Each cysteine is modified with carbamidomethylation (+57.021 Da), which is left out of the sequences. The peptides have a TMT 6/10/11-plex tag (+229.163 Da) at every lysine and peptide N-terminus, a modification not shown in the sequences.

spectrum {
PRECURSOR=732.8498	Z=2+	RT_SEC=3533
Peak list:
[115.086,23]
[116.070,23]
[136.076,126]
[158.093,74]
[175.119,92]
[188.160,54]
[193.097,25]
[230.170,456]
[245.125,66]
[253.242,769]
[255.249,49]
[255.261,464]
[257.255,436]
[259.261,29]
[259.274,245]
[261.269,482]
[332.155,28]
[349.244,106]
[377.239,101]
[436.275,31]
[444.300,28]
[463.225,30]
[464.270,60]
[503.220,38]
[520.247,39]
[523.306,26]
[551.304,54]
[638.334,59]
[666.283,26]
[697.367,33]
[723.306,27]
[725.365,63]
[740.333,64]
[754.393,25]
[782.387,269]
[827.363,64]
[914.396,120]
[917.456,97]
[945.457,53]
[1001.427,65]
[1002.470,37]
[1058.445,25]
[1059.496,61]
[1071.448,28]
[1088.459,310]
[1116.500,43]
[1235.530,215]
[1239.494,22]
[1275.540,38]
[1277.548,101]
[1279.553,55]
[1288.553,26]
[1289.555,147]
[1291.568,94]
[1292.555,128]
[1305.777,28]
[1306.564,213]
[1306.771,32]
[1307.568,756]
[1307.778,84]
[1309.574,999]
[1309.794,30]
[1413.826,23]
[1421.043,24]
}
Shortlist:
  FSSSSGYGGGSSR [high, 99%]
PTMs: only the fixed ones; Formula: C58[13C]4H94N17[15N]O23; Calculated monoisotopic mass: 1463.6844 Da; Error: +0.5 ppm; Measured neutral mass: 1463.685 Da; Order not shown by the fragments: G10-S12
Peak annotations: tag ion 230.170, y12 1088.459, b6 782.387, imm. Y 136.076, y10 914.396, a1 349.244, b1 377.239, a7 917.456, y1 175.119, y1-17 158.093, y2-17 245.125, y11 1001.427, y9 827.363, y8 740.333, b5 725.365, b9 1059.496, b2 464.270, b4 638.334, b3 551.304, b7 945.457, y6 520.247, y6-17 503.220, b8 1002.470, a5 697.367, a2 436.275, y5 463.225, y3-17 332.155, y8-17 723.306, a3 523.306, y7-17 666.283, a6 754.393

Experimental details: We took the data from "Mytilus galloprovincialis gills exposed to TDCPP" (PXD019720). The sample comes from Mytilus galloprovincialis. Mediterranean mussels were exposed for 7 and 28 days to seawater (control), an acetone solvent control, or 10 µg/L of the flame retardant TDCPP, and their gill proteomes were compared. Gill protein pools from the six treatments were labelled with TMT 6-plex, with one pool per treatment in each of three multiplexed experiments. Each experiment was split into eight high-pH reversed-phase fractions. The sample: run type: fraction series; material: gills; mixed conditions: control, solvent control (acetone) and TDCPP 10 µg/L at 7 and 28 days; extract: high pH reversed-phase peptide fraction; fraction: fraction 4. The proteins underwent trypsin digestion. Instrument = LTQ Orbitrap Elite.